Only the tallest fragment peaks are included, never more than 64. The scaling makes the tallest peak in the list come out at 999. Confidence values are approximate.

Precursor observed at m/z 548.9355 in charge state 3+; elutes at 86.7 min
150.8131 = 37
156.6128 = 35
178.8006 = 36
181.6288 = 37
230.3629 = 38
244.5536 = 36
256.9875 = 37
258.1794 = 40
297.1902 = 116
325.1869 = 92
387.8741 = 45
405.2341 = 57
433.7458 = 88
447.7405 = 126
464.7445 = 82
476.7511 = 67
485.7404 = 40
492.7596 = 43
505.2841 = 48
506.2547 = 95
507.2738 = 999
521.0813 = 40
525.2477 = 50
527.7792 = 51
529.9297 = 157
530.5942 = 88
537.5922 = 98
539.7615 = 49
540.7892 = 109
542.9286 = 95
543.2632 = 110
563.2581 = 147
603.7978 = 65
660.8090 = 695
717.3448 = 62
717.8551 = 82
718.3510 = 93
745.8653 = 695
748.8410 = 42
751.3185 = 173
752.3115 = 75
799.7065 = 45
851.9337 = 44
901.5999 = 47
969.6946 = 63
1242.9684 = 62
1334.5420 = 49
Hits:
#1 GPGIDRLGGAGMERMGA (prob. 90%)
Monoisotopic mass: 1643.7872 Da | Mass error: -1.5 ppm | Share of listed intensity explained: 46% | Backbone bonds with an ion: 7 of 16 | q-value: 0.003 | From protein: Heterogeneous nuclear ribonucleoprotein M (HNRNPM, P52272) | Location: 405-421 | Neutral mass: 1643.785 Da | Stretches of unproven order: D5-R6, L7-A10, G11-M12, E13-A17
Fragment assignments: 297.1902 is a4 | 325.1869 is b4 | 447.7405 is b10++ | 525.2477 is y11++ | 529.9297 is y16+++ | 542.9286 is prec-H2O+++ | 543.2632 is prec-NH3+++ | 563.2581 is y5 | 660.8090 is y13++ | 717.3448 is y14++ | 745.8653 is y15++ | 751.3185 is y7

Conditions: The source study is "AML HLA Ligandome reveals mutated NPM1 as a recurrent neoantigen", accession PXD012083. Source species: Homo sapiens. Sample conditions: material: peripheral blood mononuclear cells; clinical group: acute myeloid leukemia; extract: HLA-bound peptides (immunoprecipitation). The peptides were not produced by a protease digestion step. These are CID spectra.